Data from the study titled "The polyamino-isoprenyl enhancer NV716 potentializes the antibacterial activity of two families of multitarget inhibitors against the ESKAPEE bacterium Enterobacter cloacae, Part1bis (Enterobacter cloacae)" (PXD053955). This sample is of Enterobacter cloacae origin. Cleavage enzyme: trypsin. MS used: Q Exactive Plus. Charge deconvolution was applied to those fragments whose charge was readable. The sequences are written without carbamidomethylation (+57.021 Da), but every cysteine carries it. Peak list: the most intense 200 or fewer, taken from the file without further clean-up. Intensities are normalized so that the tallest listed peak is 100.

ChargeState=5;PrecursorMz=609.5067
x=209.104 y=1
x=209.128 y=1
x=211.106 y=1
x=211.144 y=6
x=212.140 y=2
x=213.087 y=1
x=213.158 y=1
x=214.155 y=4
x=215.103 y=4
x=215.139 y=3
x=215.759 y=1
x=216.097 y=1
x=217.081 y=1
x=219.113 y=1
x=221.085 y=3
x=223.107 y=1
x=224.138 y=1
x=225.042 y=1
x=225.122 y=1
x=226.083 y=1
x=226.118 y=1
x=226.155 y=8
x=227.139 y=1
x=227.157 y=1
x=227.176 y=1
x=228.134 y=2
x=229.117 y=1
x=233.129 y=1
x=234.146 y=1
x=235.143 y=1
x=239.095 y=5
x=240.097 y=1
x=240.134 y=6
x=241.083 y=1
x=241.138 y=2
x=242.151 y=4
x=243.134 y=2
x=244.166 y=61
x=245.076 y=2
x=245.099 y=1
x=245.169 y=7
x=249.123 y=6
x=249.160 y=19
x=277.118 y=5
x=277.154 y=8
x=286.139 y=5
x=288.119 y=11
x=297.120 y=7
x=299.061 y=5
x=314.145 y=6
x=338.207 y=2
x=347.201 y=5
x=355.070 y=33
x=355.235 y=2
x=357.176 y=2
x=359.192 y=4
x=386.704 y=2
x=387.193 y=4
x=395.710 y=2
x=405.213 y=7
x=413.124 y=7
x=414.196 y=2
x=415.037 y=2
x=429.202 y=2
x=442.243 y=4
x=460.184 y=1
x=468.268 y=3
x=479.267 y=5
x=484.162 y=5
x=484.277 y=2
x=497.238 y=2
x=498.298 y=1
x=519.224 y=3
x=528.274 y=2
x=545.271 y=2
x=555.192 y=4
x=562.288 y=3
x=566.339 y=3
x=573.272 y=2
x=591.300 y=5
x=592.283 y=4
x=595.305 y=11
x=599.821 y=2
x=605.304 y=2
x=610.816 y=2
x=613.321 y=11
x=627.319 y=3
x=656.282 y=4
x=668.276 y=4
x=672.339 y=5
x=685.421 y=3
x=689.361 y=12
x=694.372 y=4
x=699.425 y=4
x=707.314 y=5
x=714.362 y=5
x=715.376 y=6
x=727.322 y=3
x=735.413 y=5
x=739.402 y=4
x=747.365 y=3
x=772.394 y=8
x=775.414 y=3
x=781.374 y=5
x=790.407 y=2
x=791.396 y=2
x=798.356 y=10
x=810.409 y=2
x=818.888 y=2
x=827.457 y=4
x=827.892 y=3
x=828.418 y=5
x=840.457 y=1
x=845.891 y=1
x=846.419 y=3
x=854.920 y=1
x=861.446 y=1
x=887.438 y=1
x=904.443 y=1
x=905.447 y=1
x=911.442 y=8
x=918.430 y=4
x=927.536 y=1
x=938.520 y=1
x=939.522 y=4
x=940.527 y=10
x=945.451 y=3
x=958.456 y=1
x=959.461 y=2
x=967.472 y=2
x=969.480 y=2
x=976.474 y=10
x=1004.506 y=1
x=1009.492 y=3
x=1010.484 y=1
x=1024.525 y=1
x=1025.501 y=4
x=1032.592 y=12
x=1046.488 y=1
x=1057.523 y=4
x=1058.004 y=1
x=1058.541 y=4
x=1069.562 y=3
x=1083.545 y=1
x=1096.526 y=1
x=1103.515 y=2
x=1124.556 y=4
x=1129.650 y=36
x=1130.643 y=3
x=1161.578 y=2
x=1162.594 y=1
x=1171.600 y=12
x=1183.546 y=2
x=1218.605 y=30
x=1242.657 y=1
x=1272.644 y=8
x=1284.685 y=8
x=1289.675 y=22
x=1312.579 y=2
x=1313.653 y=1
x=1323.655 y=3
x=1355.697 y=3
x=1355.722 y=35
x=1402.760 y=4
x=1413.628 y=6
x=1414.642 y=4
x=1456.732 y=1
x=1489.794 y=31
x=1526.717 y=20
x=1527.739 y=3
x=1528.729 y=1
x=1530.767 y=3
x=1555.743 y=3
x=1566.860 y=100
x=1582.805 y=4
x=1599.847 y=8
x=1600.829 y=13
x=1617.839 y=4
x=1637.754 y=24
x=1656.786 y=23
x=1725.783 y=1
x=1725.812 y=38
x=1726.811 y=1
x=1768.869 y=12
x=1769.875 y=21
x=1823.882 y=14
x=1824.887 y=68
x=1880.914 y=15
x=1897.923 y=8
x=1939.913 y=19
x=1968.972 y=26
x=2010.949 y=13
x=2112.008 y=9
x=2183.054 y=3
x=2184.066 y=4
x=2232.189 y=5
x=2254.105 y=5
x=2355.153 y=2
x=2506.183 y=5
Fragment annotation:
| m/z | ion |
|---|---|
| 244.166 | y(2) +PK |
| 359.192 | y(3) +D |
| 519.224 | y(4) +C |
| 656.282 | y(5) +H |
| 727.322 | y(6) +A |
| 798.356 | y(7) +A |
| 911.442 | y(8) +L |
| 1024.525 | y(9) +L |
| 1161.578 | y(10) +H |
| 1555.743 | y(13) +EHQ |
| 1656.786 | y(14) +T |
| 1769.875 | y(15) +L |
| 1897.923 | y(16) +Q |
| 1968.972 | y(17) +A |
| 2183.054 | y(19) +DV |
| 2254.105 | y(20) +A |
| 2355.153 | y(21) +T |
| 277.154 | b(2) +YL |
| 405.213 | b(3) +Q |
| 689.361 | b(6) +GQV |
| 790.407 | b(7) +T |
| 861.446 | b(8) +A |
| 976.474 | b(9) +D |
| 226.155 | y(2)-H2O |
| 227.139 | y(2)-NH3 |
| 1880.914 | y(16)-NH3 |
| 1218.605 | y(22)-H2O(2+) |
| 573.272 | b(5)-NH3 |
| 672.339 | b(6)-NH3 |
| 772.394 | b(7)-H2O |
| 958.456 | b(9)-H2O |
| 1057.523 | b(10)-H2O |
| 249.160 | a(2) |
| 286.139 | int ADV |
| 288.119 | int TAD |
| 314.145 | int QGQ |
| 357.176 | int ADVA |
| 413.124 | int HCD |
| 414.196 | int DVAQ |
| 484.162 | int AHCD |
| 227.157 | y(2)-H2O isotope |
| 245.169 | y(2) isotope |
| 959.461 | b(9)-H2O isotope |
| 2184.066 | y(19) isotope |
Peptide call: YLQGQVTADVAQLTEHQHLLAAHCDPK, 0.99
Modified residues: only the fixed ones | Monoisotopic mass: 3042.4982 Da | Precursor error: -0.3 ppm | Backbone bonds with an ion: 20 of 26 | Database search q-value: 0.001 | Measured neutral mass: 3042.497 Da | Stretches of unproven order: Y1-L2, G4-V6, E15-Q17, P26-K27